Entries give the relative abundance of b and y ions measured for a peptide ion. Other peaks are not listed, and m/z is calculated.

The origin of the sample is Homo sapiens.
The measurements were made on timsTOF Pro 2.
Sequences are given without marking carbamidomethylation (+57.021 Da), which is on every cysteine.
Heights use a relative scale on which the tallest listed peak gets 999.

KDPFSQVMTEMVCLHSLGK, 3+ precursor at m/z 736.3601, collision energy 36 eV
244.129 = 378 (b2)
341.182 = 372 (b3)
404.250 = 288 (y4)
407.716 = 614 (y7^2+)
457.250 = 333 (y8^2+)
488.250 = 184 (b4)
517.752 = 346 (b9^2+)
522.770 = 246 (y9^2+)
541.309 = 239 (y5)
575.282 = 294 (b5)
582.274 = 388 (b10^2+)
587.291 = 369 (y10^2+)
637.815 = 417 (y11^2+)
647.794 = 340 (b11^2+)
654.393 = 223 (y6)
697.328 = 317 (b12^2+)
703.335 = 314 (y12^2+)
703.341 = 323 (b6)
752.870 = 223 (y13^2+)
777.344 = 207 (b13^2+)
802.409 = 378 (b7)
814.424 = 343 (y7)
816.899 = 230 (y14^2+)
833.885 = 184 (b14^2+)
860.415 = 255 (y15^2+)
902.415 = 136 (b15^2+)
913.492 = 391 (y8)
933.450 = 323 (b8)
933.949 = 275 (y16^2+)
945.931 = 288 (b16^2+)
982.476 = 999 (y17^2+)
1002.473 = 271 (b17^2+)
1030.984 = 556 (b18^2+)
1034.498 = 213 (b9)
1039.989 = 239 (y18^2+)
1044.533 = 242 (y9)
1163.540 = 346 (b10)
1173.575 = 165 (y10)
1274.623 = 94 (y11)
1294.581 = 168 (b11)
1393.649 = 168 (b12)
1405.664 = 110 (y12)

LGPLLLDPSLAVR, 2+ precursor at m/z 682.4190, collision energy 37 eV
268.166 = 570 (b3)
381.250 = 630 (b4)
494.334 = 451 (b5)
545.341 = 337 (y5)
607.418 = 326 (b6)
642.393 = 999 (y6)
722.445 = 559 (b7)
757.420 = 288 (y7)
870.504 = 711 (y8)
983.588 = 233 (y9)
1019.614 = 49 (b10)
1096.672 = 369 (y10)
1193.725 = 119 (y11)
1250.747 = 190 (y12)

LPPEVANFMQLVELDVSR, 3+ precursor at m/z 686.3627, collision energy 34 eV
361.219 = 245 (y3)
437.239 = 345 (b4)
476.246 = 885 (y4)
589.330 = 450 (y5)
595.316 = 177 (y10^2+)
607.345 = 336 (b6)
718.373 = 999 (y6)
721.388 = 268 (b7)
817.441 = 322 (y7)
868.456 = 268 (b8)
930.525 = 726 (y8)
972.498 = 159 (y17^2+)
999.497 = 259 (b9)
1058.584 = 377 (y9)
1127.555 = 636 (b10)
1189.625 = 41 (y10)
1240.639 = 236 (b11)

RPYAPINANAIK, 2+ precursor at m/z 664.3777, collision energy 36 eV
260.197 = 584 (y2)
488.262 = 571 (b4)
516.314 = 605 (y5)
698.398 = 999 (b6)
812.441 = 877 (b7)
840.494 = 510 (y8)
883.478 = 679 (b8)
997.521 = 279 (b9)
1068.558 = 646 (b10)
1171.647 = 129 (y11)
1181.643 = 693 (b11)

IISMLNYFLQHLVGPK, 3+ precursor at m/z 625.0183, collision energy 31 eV
227.175 = 324 (b2)
301.187 = 430 (y3)
314.207 = 494 (b3)
400.255 = 484 (y4)
513.340 = 494 (y5)
650.398 = 691 (y6)
658.362 = 537 (y11^2+)
714.904 = 414 (y12^2+)
778.457 = 739 (y7)
780.424 = 558 (y13^2+)
815.445 = 388 (b14^2+)
823.940 = 999 (y14^2+)
835.438 = 351 (b7)
880.482 = 563 (y15^2+)
891.541 = 197 (y8)
1038.609 = 313 (y9)
1201.673 = 531 (y10)
1223.649 = 48 (b10)
1315.716 = 330 (y11)

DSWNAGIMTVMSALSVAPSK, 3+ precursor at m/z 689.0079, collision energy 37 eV
331.198 = 999 (y3)
402.235 = 658 (y4)
501.303 = 649 (y5)
503.188 = 251 (b4)
545.302 = 212 (y11^2+)
574.226 = 489 (b5)
588.335 = 848 (y6)
631.247 = 246 (b6)
661.346 = 151 (y13^2+)
701.419 = 688 (y7)
744.331 = 324 (b7)
772.456 = 696 (y8)
859.488 = 705 (y9)
875.372 = 424 (b8)
976.419 = 281 (b9)
990.529 = 389 (y10)
1089.597 = 43 (y11)
1190.645 = 424 (y12)
1206.528 = 260 (b11)
1321.685 = 39 (y13)

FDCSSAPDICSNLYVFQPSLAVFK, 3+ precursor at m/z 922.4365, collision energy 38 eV
423.133 = 434 (b3)
597.197 = 999 (b5)
668.234 = 787 (b6)
761.456 = 969 (y7)
880.314 = 706 (b8)
889.514 = 424 (y8)
993.398 = 565 (b9)
1036.583 = 272 (y9)
1049.537 = 757 (y18^2+)
1135.651 = 656 (y10)
1298.714 = 474 (y11)
1354.504 = 444 (b12)

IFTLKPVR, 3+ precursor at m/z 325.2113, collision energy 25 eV
261.160 = 106 (b2)
371.240 = 401 (y3)
499.335 = 728 (y4)
612.419 = 742 (y5)
713.467 = 999 (y6)

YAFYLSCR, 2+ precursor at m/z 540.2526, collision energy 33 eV
382.176 = 166 (b3)
422.182 = 362 (y3)
535.266 = 296 (y4)
698.329 = 999 (y5)
845.397 = 474 (y6)
916.435 = 471 (y7)

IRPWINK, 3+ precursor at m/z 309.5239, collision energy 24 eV
261.156 = 999 (y2)
367.245 = 679 (b3)
374.240 = 480 (y3)
553.325 = 400 (b4)
560.319 = 739 (y4)
657.372 = 340 (y5)

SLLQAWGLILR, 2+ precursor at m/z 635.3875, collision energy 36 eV
288.203 = 61 (y2)
314.207 = 131 (b3)
401.287 = 159 (y3)
442.266 = 72 (b4)
513.303 = 217 (b5)
514.371 = 180 (y4)
571.393 = 557 (y5)
699.382 = 112 (b6)
756.404 = 189 (b7)
757.472 = 805 (y6)
828.509 = 999 (y7)
869.488 = 107 (b8)
956.568 = 477 (y8)
1069.652 = 182 (y9)
1095.656 = 16 (b10)

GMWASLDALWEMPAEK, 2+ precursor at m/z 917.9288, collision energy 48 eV
347.193 = 432 (y3)
375.149 = 915 (b3)
444.245 = 999 (y4)
446.186 = 483 (b4)
533.218 = 522 (b5)
575.286 = 208 (y5)
646.302 = 281 (b6)
704.328 = 982 (y6)
832.366 = 522 (b8)
890.408 = 466 (y7)
1003.492 = 471 (y8)
1074.529 = 292 (y9)
1189.556 = 466 (y10)
1260.572 = 225 (b11)
1302.640 = 376 (y11)
1389.672 = 466 (y12)
1460.709 = 399 (y13)

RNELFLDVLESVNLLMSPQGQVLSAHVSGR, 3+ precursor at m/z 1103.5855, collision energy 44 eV
555.300 = 803 (y5)
660.346 = 656 (b5)
708.380 = 999 (b12^2+)
711.876 = 656 (y14^2+)
713.369 = 813 (y7)
773.430 = 392 (b6)
821.944 = 970 (b14^2+)
826.453 = 235 (y8)
888.457 = 353 (b7)
925.521 = 930 (y9)
944.006 = 833 (b16^2+)
1053.580 = 460 (y10)
1110.601 = 803 (y11)
1161.615 = 852 (y22^2+)
1192.618 = 509 (b21^2+)
1325.205 = 637 (y25^2+)
1398.739 = 88 (y26^2+)
1422.745 = 725 (y14)

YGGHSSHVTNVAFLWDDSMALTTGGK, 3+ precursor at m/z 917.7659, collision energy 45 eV
261.156 = 230 (y3)
362.203 = 188 (y4)
463.251 = 100 (y5)
502.204 = 213 (b5)
520.731 = 153 (b10^2+)
548.253 = 23 (y11^2+)
570.265 = 283 (b11^2+)
576.335 = 456 (y6)
589.237 = 255 (b6)
605.784 = 999 (b12^2+)
641.293 = 288 (y12^2+)
647.372 = 250 (y7)
679.318 = 696 (b13^2+)
726.295 = 160 (b7)
735.860 = 416 (b14^2+)
778.413 = 350 (y8)
825.364 = 260 (b8)
828.900 = 218 (b15^2+)
856.422 = 138 (y16^2+)
865.445 = 133 (y9)
926.411 = 170 (b9)
943.926 = 138 (b17^2+)
980.472 = 215 (y10)
987.442 = 135 (b18^2+)
1040.454 = 238 (b10)
1052.963 = 260 (b19^2+)
1095.499 = 258 (y11)
1139.523 = 63 (b11)
1145.023 = 155 (b21^2+)
1210.560 = 305 (b12)
1281.578 = 265 (y12)
1303.092 = 168 (b25^2+)
1357.628 = 133 (b13)
1394.662 = 145 (y13)
1470.712 = 195 (b14)
1541.730 = 78 (y14)